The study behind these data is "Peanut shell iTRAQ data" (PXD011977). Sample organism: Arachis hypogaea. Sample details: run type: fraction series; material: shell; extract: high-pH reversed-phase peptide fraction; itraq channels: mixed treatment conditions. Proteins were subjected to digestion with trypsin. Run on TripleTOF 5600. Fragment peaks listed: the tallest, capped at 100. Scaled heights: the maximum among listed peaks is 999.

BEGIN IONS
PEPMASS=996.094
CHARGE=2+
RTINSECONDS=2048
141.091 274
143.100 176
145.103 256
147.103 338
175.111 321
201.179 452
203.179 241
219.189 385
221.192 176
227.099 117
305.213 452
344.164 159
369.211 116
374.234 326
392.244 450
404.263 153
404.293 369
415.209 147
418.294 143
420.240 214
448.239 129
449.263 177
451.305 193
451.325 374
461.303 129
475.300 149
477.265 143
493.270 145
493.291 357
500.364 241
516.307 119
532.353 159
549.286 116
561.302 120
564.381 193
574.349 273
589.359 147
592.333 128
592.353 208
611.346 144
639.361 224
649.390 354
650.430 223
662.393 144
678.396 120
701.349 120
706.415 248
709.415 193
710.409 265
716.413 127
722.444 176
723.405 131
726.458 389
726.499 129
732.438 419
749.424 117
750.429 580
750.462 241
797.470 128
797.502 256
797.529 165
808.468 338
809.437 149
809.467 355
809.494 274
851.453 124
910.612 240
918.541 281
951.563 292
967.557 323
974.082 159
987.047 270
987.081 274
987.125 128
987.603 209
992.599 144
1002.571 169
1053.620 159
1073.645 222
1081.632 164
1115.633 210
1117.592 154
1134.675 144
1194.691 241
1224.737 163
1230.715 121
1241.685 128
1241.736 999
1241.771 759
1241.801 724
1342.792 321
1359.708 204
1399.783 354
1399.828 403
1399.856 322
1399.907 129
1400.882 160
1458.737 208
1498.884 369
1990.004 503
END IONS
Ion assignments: 500.364 [y4] | 726.458 [y6 +PE] | 797.502 [y7 +A] | 1073.645 [y9 +YI] | 1241.736 [y11 +PA] | 1342.792 [y12 +T] | 1399.783 [y13 +G] | 1498.884 [y14 +V] | 392.244 [b1 +(itraq8)-S] | 493.291 [b2 +T] | 592.353 [b3 +V] | 649.390 [b4 +G] | 750.429 [b5 +T] | 918.541 [b7 +PA] | 1194.691 [b9 +YI] | 709.415 [y6-NH3] | 574.349 [b3-H2O] | 732.438 [b5-H2O] | 564.381 [a3] | 722.444 [a5] | 987.081 [p-H2O++]
Plausible peptides:
1) (itraq8)-STVGTPAYIAPEVLLR | 99%
Modifications: an iTRAQ 8-plex tag on the N-terminus; Calculated monoisotopic mass: 1990.1406 Da; Share of listed intensity explained: 29%; Bond coverage: 9 of 15; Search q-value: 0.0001; Stretches of unproven order: P6-A7, Y8-I9, P11-E12, V13-R16